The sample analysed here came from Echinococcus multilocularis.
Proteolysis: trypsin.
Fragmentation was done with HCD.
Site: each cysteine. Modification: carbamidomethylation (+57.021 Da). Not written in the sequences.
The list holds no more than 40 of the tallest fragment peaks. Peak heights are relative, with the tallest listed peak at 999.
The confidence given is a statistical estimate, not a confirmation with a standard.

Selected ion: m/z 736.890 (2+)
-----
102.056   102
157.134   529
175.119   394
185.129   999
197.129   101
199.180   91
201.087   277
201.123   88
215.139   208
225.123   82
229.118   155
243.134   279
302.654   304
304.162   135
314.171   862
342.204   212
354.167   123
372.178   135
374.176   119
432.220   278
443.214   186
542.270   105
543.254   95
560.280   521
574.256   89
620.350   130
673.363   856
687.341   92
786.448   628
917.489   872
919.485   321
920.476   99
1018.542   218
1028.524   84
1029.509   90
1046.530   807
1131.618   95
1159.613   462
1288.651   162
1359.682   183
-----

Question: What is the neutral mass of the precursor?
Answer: First m/z − 1.00728, then × 2: 1471.765 Da.

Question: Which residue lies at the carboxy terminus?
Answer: The residue is arginine (R).

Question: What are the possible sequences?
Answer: IAELEMLLQQER (very strong)

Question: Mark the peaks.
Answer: b2 at 185.129, y7 at 917.489, b3 at 314.171, y5 at 673.363, y8 at 1046.530, y6 at 786.448, a2 at 157.134, y4 at 560.280, y9 at 1159.613, y1 at 175.119, int(EL) at 243.134, y3 at 432.220, int(AE) at 201.087, int(EL-CO) at 215.139, int(AELE) at 443.214, y10 at 1288.651, int(ELE) at 372.178, y2 at 304.162, int(ELE-H2O) at 354.167, int(LEM) at 374.176, y4-H2O at 542.270, immonium E at 102.056, y4-NH3 at 543.254, b6 at 687.341, y8-NH3 at 1029.509, y8-H2O at 1028.524, int(EL-H2O) at 225.123

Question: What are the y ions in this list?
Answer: y1, y2, y3, y4, y5, y6, y7, y8, y9 and y10.